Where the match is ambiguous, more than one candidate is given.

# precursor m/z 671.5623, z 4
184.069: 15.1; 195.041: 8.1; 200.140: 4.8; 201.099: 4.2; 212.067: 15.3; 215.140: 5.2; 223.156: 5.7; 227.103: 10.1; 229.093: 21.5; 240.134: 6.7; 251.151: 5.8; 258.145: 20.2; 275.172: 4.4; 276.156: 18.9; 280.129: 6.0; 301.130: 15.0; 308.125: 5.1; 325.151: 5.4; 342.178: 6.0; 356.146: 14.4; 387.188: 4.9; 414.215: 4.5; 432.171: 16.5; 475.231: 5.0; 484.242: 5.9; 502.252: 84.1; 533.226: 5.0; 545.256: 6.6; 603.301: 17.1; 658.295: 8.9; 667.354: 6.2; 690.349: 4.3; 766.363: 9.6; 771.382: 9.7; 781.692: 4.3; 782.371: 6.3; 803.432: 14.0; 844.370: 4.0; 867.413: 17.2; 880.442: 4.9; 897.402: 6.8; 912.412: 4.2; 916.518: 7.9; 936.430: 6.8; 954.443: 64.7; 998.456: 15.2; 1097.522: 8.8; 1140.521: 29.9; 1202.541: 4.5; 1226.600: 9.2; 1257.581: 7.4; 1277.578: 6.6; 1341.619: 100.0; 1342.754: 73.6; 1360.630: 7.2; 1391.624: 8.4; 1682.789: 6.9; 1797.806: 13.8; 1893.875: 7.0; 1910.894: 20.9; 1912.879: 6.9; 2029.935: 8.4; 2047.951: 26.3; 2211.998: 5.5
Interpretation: NNIMYHIDKYNHWSTYTPEEK (99%)
Chemical formula: C121H171N31O37S | Precursor error: +1.0 ppm | Bond coverage: 15 of 20 | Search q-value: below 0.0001 | Protein match: FprA family A-type flavoprotein (FUT82_13570, A0A0B7GWN0) | Precursor neutral mass: 2682.220 Da
Labelled peaks:
184.069: 15.1 (n/a); 195.041: 8.1 (n/a); 200.140: 4.8 (n/a); 201.099: 4.2 (a2); 212.067: 15.3 (b2-NH3); 215.140: 5.2 (n/a); 223.156: 5.7 (int(HI-CO)); 227.103: 10.1 (int(PE)); 229.093: 21.5 (b2); 240.134: 6.7 (n/a); 251.151: 5.8 (int(HI)); 258.145: 20.2 (y2-H2O); 275.172: 4.4 (n/a); 276.156: 18.9 (y2); 280.129: 6.0 (n/a); 301.130: 15.0 (int(YH)); 308.125: 5.1 (n/a); 325.151: 5.4 (b3-NH3); 342.178: 6.0 (b3); 356.146: 14.4 (int(PEE)); 387.188: 4.9 (y3-H2O); 414.215: 4.5 (int(YHI)); 432.171: 16.5 (int(MYH)); 475.231: 5.0 (n/a); 484.242: 5.9 (y4-H2O); 502.252: 84.1 (y4); 533.226: 5.0 (n/a); 545.256: 6.6 (int(IMYH)); 603.301: 17.1 (y5); 658.295: 8.9 (n/a); 667.354: 6.2 (n/a); 690.349: 4.3 (n/a); 766.363: 9.6 (y6); 771.382: 9.7 (n/a); 781.692: 4.3 (n/a); 782.371: 6.3 (n/a); 803.432: 14.0 (n/a); 844.370: 4.0 (n/a); 867.413: 17.2 (y7); 880.442: 4.9 (n/a); 897.402: 6.8 (n/a); 912.412: 4.2 (n/a); 916.518: 7.9 (n/a); 936.430: 6.8 (y8-H2O); 954.443: 64.7 (y8); 998.456: 15.2 (n/a); 1097.522: 8.8 (n/a); 1140.521: 29.9 (y9); 1202.541: 4.5 (n/a); 1226.600: 9.2 (n/a); 1257.581: 7.4 (n/a); 1277.578: 6.6 (y10); 1341.619: 100.0 (n/a); 1342.754: 73.6 (n/a); 1360.630: 7.2 (n/a); 1391.624: 8.4 (y11); 1682.789: 6.9 (y13); 1797.806: 13.8 (y14); 1893.875: 7.0 (y15-NH3); 1910.894: 20.9 (y15); 1912.879: 6.9 (n/a); 2029.935: 8.4 (y16-H2O); 2047.951: 26.3 (y16); 2211.998: 5.5 (n/a)
Another precursor seems to contribute: KFADEVIIVTDDGSYGRK (3+), giving y6 667.354, b6 690.349, b7 803.432, y8 897.402, b8 916.518, y9 998.456, y10 1097.522

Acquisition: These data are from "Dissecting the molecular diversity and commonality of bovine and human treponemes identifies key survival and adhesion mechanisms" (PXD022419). Recorded for this sample: organism: Treponema phagedenis; material: cell pellet. Protein cleavage by trypsin. Measured on Q Exactive.